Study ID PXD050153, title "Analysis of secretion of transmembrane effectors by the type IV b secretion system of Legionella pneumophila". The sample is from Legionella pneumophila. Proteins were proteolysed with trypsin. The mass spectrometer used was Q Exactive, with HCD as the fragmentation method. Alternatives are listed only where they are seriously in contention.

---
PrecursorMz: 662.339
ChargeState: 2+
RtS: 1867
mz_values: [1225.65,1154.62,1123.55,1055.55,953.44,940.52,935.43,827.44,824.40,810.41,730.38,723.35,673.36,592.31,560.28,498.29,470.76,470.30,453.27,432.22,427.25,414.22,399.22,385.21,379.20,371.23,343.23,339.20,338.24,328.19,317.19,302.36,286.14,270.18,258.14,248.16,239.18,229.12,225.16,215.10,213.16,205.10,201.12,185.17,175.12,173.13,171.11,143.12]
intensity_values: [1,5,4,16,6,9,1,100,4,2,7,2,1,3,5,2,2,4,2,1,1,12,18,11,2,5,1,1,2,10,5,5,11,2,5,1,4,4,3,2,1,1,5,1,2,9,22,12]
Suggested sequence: SLGIETMGGVMTK
Chance of being right: 0.90
Theoretical neutral mass: 1322.6574 Da
Matched intensity: 14%
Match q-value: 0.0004
Observed mass: 1322.663 Da
Order taken from the database: S1-L2, G8-V10, T12-K13
Peak identities: y_2 248.16, y_3 379.20, y_6 592.31, y_7 723.35, y_8 824.40, y_9 953.44, y_11 1123.55, b_2 201.12, b_3 258.14, b_4 371.23, y_9-H2O 935.43, a_2 173.13, a_4 343.23